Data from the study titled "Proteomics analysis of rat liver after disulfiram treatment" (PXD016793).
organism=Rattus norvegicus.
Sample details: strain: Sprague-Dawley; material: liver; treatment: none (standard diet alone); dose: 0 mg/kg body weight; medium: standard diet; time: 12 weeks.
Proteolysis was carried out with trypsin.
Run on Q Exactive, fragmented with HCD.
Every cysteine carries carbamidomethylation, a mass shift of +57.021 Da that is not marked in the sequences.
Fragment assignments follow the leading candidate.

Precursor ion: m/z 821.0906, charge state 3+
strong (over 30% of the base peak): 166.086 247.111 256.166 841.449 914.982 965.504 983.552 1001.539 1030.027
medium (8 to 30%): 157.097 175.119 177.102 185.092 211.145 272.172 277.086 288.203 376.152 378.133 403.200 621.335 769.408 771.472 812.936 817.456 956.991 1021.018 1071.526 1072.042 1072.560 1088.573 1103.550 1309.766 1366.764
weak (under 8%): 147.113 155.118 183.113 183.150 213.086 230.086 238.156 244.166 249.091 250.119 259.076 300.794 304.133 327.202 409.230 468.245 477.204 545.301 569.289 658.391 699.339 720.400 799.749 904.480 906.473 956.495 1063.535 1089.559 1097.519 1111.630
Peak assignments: 175.119 (y1 +R) | 288.203 (y2 +L) | 545.301 (y4 +QE) | 658.391 (y5 +I) | 771.472 (y6 +L) | 983.552 (y8 +PD) | 1366.764 (y12) | 812.936 (y15 2+ +SGN) | 841.449 (y16 2+ +G) | 914.982 (y17 2+ +F) | 965.504 (y18 2+ +T) | 1030.027 (y19 2+ +E) | 1103.550 (y20 2+ +M[Oxidation]) | 157.097 (b2 +GV) | 256.166 (b3 +V) | 403.200 (b4 +M[Oxidation]) | 906.473 (y17-NH3 2+) | 956.495 (y18-H2O 2+) | 956.991 (y18-NH3 2+) | 1021.018 (y19-H2O 2+) | 238.156 (b3-H2O) | 468.245 (b5-CH4SO) | 569.289 (b6-CH4SO) | 799.749 (parent-CH4SO 3+) | 185.092 (internal PD-CO) | 213.086 (internal PD) | 247.111 (internal VM[Oxidation]) | 249.091 (internal M[Oxidation]E-CO) | 259.076 (internal M[Oxidation]E-H2O) | 277.086 (internal M[Oxidation]E) | 327.202 (internal PTK) | 376.152 (internal VM[Oxidation]E) | 378.133 (internal M[Oxidation]ET) | 477.204 (internal VM[Oxidation]ET)
Leading candidate: GVVM[Oxidation]ETFGSGNGPTKPDLIQELR (45%); or GVVM[Oxidation]ETFGSGNGPTKPDLLQELR (45%)